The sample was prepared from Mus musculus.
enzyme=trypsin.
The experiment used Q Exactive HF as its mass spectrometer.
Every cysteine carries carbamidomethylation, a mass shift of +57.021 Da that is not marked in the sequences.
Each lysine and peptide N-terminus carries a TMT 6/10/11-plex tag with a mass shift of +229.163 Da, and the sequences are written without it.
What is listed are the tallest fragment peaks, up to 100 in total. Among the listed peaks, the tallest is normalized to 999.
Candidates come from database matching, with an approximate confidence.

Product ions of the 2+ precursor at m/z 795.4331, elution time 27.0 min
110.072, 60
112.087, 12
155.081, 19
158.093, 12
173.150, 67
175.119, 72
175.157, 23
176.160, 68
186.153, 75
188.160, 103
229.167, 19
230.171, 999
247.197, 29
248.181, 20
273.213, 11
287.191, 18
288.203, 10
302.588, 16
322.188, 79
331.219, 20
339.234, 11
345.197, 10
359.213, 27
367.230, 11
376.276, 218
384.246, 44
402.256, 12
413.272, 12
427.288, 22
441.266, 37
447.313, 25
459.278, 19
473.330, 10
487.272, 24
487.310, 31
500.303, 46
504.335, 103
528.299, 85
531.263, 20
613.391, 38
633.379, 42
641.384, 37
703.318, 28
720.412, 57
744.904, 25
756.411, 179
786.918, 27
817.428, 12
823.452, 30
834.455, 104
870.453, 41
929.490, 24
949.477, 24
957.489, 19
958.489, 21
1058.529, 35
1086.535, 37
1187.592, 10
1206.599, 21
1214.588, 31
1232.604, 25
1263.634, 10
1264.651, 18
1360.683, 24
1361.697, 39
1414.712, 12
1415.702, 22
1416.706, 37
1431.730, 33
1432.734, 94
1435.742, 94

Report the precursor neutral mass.
M = (m/z − 1.00728) × 2 = 1588.852 Da.

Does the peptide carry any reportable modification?
No modification to report.

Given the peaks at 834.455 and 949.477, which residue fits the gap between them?
They sit 115.022 apart, and that matches aspartate (D) (residue mass 115.027).

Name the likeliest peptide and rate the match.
{"PGGSLDNSEQK": "99%"}

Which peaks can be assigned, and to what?
whole tag (230.17); y1 (376.28); b2 (384.25); a3 (413.27); b3 (441.27); y2-17 (487.31); a4 (500.30); y2 (504.34); b4 (528.30); a5 (613.39); y3 (633.38); b5 (641.38); y4 (720.41); b6 (756.41); prec-17^2 (786.92); y5-17 (817.43); y5 (834.46); b7 (870.45); a8 (929.49); y6 (949.48); b8 (957.49); b8 13C (958.49); a9 (1058.53); b9 (1086.54); b10 (1214.59); y10 (1263.63)

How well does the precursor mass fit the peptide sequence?
The error is +3.4 ppm, given a calculated m/z of 795.4304.

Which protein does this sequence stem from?
Mitochondrial import inner membrane translocase subunit Tim13 (Timm13, P62075), residues 54 to 64.

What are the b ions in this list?
b2, b3, b4, b5, b6, b7, b8, b9 and b10.